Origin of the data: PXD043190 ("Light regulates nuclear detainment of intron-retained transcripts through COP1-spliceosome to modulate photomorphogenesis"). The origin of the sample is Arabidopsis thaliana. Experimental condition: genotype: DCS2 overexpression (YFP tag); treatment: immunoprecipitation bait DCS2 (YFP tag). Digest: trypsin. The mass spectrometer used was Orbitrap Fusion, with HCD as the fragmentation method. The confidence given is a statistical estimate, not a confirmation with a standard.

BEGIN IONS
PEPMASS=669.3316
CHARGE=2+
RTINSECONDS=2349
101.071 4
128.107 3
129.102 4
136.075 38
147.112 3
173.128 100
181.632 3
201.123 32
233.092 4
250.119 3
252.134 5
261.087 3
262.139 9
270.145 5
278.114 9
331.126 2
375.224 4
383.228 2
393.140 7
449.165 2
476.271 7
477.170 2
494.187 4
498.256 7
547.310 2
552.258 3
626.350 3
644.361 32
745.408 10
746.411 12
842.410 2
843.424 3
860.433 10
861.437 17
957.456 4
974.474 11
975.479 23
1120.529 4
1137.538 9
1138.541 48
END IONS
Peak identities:
147.112,y1 +K
262.139,y2 +D
375.224,y3 +I
476.271,y4 +T
547.310,y5 +A
644.361,y6 +P
745.408,y7 +T
860.433,y8 +D
974.474,y9 +N
1137.538,y10 +Y
201.123,b2 +TV
129.102,y1-H2O
626.350,y6-H2O
957.456,y9-NH3
173.128,a2
250.119,YN-CO internal
252.134,TPA-H2O internal
270.145,TPA internal
278.114,YN internal
331.126,NDT internal
383.228,PATI internal
393.140,YND internal
494.187,YNDT internal
498.256,PATID internal
136.075,imm(Y)
Assignment: TVYNDTPATIDK (0.50); or TVYNDTPATLDK (0.50)
I/L variants: identical fragment masses.
Measured neutral mass: 1336.649 Da